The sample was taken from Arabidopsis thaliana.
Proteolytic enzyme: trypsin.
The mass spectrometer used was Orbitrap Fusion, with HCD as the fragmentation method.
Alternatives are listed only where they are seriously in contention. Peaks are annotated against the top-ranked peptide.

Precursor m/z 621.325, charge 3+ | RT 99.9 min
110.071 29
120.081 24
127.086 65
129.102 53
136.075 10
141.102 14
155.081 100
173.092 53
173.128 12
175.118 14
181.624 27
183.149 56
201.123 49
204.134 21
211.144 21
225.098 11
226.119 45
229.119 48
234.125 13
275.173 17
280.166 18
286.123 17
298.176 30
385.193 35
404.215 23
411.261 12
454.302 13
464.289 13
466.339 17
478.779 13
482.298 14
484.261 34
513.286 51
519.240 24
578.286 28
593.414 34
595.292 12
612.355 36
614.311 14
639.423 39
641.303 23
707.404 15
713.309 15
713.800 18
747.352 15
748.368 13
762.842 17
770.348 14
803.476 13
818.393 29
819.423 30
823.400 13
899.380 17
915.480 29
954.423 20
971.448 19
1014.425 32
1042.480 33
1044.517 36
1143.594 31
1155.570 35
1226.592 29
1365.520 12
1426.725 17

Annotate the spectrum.
imm(H) at 110.071; a2 at 127.086; y1-H2O at 129.102; b2 at 155.081; y2 at 204.134; b3 at 226.119; y3 at 275.173; int. PLS-H2O at 280.166; int. PLS at 298.176; y4 at 404.215; int. PLSL at 411.261; int. PLSLA at 482.298; y5 at 519.240; y11^2+ at 578.286; y6-H2O at 614.311; b8 at 707.404; y7 at 747.352; y8 at 818.393; y9-NH3 at 954.423; y9 at 971.448; y10 at 1042.480; y11 at 1155.570; y12 at 1226.592; y14 at 1426.725

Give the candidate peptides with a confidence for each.
GPAPLSLALAH[Oxidation]ADIDEAGK, fairly high, 90%

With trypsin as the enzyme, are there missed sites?
The peptide contains none.